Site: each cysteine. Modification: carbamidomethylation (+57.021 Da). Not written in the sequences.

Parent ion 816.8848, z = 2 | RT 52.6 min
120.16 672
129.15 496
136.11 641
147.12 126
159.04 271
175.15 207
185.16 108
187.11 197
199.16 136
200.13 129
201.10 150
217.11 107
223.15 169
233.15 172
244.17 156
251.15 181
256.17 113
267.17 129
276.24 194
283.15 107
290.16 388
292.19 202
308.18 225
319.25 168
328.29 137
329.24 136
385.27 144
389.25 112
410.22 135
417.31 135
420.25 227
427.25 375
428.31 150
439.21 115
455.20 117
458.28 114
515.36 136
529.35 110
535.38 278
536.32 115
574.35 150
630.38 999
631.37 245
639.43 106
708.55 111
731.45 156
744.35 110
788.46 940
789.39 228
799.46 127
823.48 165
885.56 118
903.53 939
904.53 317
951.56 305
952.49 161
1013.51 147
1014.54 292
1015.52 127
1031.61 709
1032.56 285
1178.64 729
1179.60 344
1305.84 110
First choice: YSGFFQDGTPLTGSR - firm, 99%
Chemical formula: C73H105N19O24 | Theoretical neutral mass: 1631.7580 Da | Share of listed intensity explained: 62% | Bonds covered: 11 of 14 | Observed mass: 1631.755 Da
Fragment annotation:
mz,ion
120.16,Imm-F
175.15,y1
223.15,a2
233.15,b2-H2O
244.17,y2-H2O
251.15,b2
290.16,b3-H2O
308.18,b3
319.25,y3
420.25,y4
427.25,a4
455.20,b4
515.36,y5-H2O
574.35,a5
630.38,y6
631.37,y6 isotope
731.45,y7
788.46,y8
789.39,y8 isotope
903.53,y9
904.53,y9 isotope
1013.51,y10-H2O
1014.54,y10-NH3
1015.52,y10-NH3 isotope
1031.61,y10
1032.56,y10 isotope
1178.64,y11
1179.60,y11 isotope

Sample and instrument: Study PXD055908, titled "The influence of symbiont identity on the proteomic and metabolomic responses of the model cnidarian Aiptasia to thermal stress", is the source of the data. Species: Exaiptasia diaphana. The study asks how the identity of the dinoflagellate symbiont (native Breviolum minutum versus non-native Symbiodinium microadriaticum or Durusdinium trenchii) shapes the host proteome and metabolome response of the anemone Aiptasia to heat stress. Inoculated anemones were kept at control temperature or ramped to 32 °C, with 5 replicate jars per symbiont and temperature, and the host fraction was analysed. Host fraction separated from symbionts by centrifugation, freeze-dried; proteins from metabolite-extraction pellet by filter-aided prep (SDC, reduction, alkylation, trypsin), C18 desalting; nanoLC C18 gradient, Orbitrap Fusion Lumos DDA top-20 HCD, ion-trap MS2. Recorded for this sample: material: host tissue fraction (symbionts removed). Digest: trypsin. MS2 spectra: HCD, acquired on Orbitrap Fusion Lumos. The fragment scans are low resolution (about ±0.5 m/z).